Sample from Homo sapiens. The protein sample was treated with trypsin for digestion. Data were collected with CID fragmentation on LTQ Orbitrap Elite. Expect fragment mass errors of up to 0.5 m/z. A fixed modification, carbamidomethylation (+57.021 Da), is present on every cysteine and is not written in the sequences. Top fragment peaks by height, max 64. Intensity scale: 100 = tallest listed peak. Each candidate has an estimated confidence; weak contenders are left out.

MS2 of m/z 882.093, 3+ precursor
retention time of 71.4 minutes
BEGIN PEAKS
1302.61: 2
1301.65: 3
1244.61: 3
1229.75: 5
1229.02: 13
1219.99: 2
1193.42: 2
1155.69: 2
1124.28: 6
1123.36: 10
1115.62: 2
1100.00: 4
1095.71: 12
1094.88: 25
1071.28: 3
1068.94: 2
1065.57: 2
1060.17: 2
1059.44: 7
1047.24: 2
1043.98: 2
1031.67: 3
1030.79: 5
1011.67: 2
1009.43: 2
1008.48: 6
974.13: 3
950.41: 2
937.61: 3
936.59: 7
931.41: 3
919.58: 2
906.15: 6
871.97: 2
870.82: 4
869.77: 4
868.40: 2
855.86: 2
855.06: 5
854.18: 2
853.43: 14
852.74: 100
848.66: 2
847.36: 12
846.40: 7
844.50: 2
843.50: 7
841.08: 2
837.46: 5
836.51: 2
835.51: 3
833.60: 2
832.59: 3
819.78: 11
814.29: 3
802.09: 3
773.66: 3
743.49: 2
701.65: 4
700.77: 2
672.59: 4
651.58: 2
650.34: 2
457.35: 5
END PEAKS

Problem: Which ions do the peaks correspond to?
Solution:
b23^3+ 852.74
b19^2+ 1094.88
b22^2+ 1229.02
b22^3+ 819.78
b20^2+ 1123.36
y10 936.59
b14^2+ 855.06
b17^2+ 1030.79
y5 457.35
y9 835.51
y10 isotope 937.61
b11 1301.65
b16^2+ 974.13
b10 1244.61
b13^2+ 773.66
y22^2+ 1193.42
y10-17 919.58
b11 isotope 1302.61
b6 743.49
b9 1115.62
y9 isotope 836.51

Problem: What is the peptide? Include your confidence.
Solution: CVEQIIEKDEGPFYTHLGAGPNVA
Conf.: very high